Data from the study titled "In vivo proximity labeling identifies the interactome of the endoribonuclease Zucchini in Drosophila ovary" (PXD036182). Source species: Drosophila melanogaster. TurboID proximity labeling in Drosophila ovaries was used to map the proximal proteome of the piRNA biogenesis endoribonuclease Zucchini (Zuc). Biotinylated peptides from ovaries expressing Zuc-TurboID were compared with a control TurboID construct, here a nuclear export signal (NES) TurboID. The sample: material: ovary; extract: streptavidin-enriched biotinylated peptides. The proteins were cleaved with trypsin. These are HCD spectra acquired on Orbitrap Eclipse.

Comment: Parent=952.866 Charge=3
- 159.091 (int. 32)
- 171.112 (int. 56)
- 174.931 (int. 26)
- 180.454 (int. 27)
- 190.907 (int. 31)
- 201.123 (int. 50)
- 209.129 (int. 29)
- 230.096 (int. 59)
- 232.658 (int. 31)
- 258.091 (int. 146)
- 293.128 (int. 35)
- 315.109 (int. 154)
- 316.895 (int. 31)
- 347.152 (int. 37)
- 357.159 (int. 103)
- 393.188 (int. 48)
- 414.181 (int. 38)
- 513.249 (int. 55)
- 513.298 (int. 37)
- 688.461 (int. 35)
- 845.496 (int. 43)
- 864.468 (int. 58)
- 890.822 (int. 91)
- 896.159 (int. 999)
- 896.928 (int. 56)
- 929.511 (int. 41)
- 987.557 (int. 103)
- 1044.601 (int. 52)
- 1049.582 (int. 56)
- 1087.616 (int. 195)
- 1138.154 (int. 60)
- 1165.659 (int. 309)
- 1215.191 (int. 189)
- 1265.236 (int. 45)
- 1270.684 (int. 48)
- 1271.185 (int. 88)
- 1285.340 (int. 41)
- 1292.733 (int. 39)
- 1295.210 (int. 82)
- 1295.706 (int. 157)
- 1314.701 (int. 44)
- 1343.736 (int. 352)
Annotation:
987.557,y19^2
1087.616,y21^2
1165.659,y23^2
1215.191,y24^2
1295.210,y25^2
1343.736,y26^2
896.159,y26^3
171.112,b2
1270.684,b25^2
357.159,VPC(+57.02) internal
414.181,PC(+57.02)VG internal
513.249,PC(+57.02)VGV internal
1271.185,b25^2 isotope
1295.706,y25^2 isotope
Best hit: AVPC(+57.02)VGVSIGVERIFSVLEARAAASGLK
Confidence in the match: 0.90
Runners-up: none
Chemical formula: C126H214N36O37S | Calculated monoisotopic mass: 2855.5691 Da | Matched intensity: 66% | Protein's organism: Drosophila melanogaster | Measured neutral mass: 2855.576 Da